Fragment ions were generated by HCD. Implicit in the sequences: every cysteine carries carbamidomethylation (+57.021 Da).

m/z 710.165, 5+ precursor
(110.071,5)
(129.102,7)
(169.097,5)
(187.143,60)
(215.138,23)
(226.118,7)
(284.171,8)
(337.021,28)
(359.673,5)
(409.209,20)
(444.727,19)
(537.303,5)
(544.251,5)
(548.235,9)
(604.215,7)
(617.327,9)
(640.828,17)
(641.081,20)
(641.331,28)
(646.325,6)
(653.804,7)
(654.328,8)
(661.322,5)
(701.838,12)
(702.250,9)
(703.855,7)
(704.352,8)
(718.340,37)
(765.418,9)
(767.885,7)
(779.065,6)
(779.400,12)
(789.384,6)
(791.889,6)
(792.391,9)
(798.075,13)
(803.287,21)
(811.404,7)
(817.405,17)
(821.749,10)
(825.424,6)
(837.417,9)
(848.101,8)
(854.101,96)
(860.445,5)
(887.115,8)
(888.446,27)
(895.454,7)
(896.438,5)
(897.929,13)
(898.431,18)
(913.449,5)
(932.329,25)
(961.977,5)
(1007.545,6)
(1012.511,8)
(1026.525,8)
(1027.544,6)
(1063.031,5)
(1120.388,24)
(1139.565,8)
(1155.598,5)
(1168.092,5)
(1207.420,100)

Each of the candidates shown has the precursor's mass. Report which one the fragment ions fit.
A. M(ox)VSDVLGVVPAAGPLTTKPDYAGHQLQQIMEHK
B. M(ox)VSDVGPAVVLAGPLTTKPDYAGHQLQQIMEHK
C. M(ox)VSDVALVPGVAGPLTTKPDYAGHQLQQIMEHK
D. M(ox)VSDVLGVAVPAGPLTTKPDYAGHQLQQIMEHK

It's D: M(ox)VSDVLGVAVPAGPLTTKPDYAGHQLQQIMEHK. Per candidate, the matched b and y ions number 19 for A, 16 for B, 16 for C and 22 for D.

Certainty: 0.99
Ion assignments: 110.071 is H immonium, 129.102 is y1-H2O, 226.118 is PAG internal, 284.171 is y2, 537.303 is PAGPLT internal, 544.251 is y4, 548.235 is b5, 646.325 is y10²⁺, 661.322 is b6, 701.838 is y12-NH3²⁺, 718.340 is b7, 779.065 is y20³⁺, 779.400 is y20³⁺+i, 791.889 is y13²⁺, 792.391 is y13²⁺+i, 798.075 is y21³⁺, 817.405 is b8, 821.749 is y22³⁺, 854.101 is y23³⁺, 860.445 is a9, 887.115 is y24³⁺, 888.446 is b9, 895.454 is y7-H2O, 896.438 is y7-NH3, 897.929 is y15²⁺, 898.431 is y15²⁺+i, 913.449 is y7, 961.977 is y16²⁺, 1012.511 is y17²⁺, 1026.525 is y8, 1063.031 is y18²⁺, 1155.598 is b12, 1168.092 is y20²⁺